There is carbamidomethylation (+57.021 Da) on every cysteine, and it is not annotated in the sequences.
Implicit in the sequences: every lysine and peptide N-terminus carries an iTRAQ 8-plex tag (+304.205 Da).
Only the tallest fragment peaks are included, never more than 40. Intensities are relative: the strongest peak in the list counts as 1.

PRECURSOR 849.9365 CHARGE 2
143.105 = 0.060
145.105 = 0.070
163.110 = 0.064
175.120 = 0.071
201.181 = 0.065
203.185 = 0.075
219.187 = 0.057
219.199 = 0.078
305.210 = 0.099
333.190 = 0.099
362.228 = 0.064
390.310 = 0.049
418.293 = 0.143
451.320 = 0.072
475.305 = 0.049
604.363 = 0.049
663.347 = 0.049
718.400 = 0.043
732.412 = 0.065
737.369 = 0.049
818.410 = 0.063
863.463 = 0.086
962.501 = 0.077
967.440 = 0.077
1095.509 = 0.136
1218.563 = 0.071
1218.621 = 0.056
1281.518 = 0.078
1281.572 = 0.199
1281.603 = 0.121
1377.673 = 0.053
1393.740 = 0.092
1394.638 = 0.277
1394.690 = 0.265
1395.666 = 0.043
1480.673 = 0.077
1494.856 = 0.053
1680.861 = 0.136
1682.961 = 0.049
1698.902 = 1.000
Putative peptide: LGEQMVSTSEGTR
Conf.: confident, 99%
PTMs: only the fixed ones
Elemental formula: C62[13C]7H119N20[15N]O26S
Precursor mass error: +1.4 ppm
Share of listed intensity explained: 25%
Bond coverage: 6 of 12
Measured neutral mass: 1697.858 Da
Stretches of unproven order: G2-E3, V6-E10, G11-T12
Matched peaks:
143.105 = 0.060 = none
145.105 = 0.070 = none
163.110 = 0.064 = none
175.120 = 0.071 = y1
201.181 = 0.065 = none
203.185 = 0.075 = none
219.187 = 0.057 = none
219.199 = 0.078 = none
305.210 = 0.099 = whole tag
333.190 = 0.099 = y3
362.228 = 0.064 = none
390.310 = 0.049 = none
418.293 = 0.143 = b1
451.320 = 0.072 = none
475.305 = 0.049 = none
604.363 = 0.049 = b3
663.347 = 0.049 = none
718.400 = 0.043 = none
732.412 = 0.065 = b4
737.369 = 0.049 = none
818.410 = 0.063 = y8-18
863.463 = 0.086 = b5
962.501 = 0.077 = none
967.440 = 0.077 = y9
1095.509 = 0.136 = y10
1218.563 = 0.071 = none
1218.621 = 0.056 = none
1281.518 = 0.078 = none
1281.572 = 0.199 = y12
1281.603 = 0.121 = none
1377.673 = 0.053 = none
1393.740 = 0.092 = none
1394.638 = 0.277 = none
1394.690 = 0.265 = none
1395.666 = 0.043 = none
1480.673 = 0.077 = none
1494.856 = 0.053 = none
1680.861 = 0.136 = none
1682.961 = 0.049 = none
1698.902 = 1.000 = none

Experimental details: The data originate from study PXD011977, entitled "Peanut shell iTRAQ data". This one is from Arachis hypogaea. Sample conditions: run type: fraction series; material: shell; extract: high-pH reversed-phase peptide fraction; itraq channels: mixed treatment conditions. The proteins underwent trypsin digestion. The instrument was TripleTOF 5600.